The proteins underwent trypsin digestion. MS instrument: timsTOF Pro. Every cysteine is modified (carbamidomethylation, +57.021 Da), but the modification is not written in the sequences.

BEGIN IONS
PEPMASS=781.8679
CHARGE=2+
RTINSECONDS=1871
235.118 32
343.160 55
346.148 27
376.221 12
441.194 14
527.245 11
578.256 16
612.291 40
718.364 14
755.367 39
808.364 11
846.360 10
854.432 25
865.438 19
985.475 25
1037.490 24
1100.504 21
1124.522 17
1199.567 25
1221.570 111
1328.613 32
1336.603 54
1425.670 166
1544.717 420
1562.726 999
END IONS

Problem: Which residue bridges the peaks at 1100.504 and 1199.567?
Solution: Observed 99.063, residue mass 99.068, matched to valine (V).

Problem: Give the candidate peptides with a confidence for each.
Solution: HPEVDMVSFTGSTR, secure, 99%

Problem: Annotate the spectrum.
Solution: b2 (235.118), b3-H2O (346.148), b5 (578.256), y7 (755.367), b7 (808.364), y8 (854.432), y9 (985.475), y10 (1100.504), y11 (1199.567), y12 (1328.613), y13 (1425.670), precursor (1562.726)
Probably co-isolated: LNDPSGDFDNLGATK (2+), giving b3 (343.160), y4 (376.221), b5 (527.245), b8 (846.360), y8 (865.438), y10 (1037.490), y11 (1124.522), y12 (1221.570), y13 (1336.603)